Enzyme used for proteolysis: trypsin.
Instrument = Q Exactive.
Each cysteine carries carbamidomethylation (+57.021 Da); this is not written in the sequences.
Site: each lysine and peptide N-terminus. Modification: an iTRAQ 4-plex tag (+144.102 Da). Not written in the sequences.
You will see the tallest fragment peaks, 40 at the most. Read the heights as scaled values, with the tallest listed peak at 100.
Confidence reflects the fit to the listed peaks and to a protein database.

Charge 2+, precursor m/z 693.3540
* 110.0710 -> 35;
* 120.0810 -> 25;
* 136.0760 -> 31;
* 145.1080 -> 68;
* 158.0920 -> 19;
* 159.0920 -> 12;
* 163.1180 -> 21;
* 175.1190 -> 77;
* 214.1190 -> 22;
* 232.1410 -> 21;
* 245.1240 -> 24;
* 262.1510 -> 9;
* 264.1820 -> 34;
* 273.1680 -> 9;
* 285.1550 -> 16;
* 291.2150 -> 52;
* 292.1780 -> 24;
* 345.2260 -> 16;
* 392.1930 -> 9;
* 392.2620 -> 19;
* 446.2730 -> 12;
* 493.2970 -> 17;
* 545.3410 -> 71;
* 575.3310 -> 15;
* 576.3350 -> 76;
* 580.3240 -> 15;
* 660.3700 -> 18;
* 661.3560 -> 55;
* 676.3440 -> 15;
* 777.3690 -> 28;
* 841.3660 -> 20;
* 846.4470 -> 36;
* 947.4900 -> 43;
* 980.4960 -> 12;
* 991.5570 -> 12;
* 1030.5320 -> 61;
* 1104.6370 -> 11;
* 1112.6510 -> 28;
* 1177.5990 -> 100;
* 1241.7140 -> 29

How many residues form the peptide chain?
The peptide is 10 residues long.

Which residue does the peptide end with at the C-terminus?
Residue: arginine (R).

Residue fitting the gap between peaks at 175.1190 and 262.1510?
Subtraction gives 87.0320, which matches the residue mass of serine (S) (87.0320).

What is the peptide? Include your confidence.
  FM(+15.99)TWDVALSR [99%]

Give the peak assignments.
175.1190	y1
545.3410	y5
145.1080	cleaved tag
1030.5320	y9-CH4SO
661.3560	prec-CH4SO++
947.4900	y8
846.4470	y7
264.1820	a1
777.3690	b5-CH4SO
120.0810	immonium F
245.1240	y2-NH3
292.1780	b1
841.3660	b5
158.0920	y1-NH3
660.3700	y6
159.0920	immonium W
446.2730	y4
262.1510	y2

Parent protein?
GLIPR1-like protein 2 (Glipr1l2, Q9CQ35), residues 74 to 83.

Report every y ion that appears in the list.
y1, y2, y4, y5, y6, y7 and y8.

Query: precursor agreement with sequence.
+0.2 ppm, based on a calculated m/z of 693.3538.

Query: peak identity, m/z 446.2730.
The ion y4 accounts for m/z 446.2730: the last 4 residues (ALSR), charge 1+.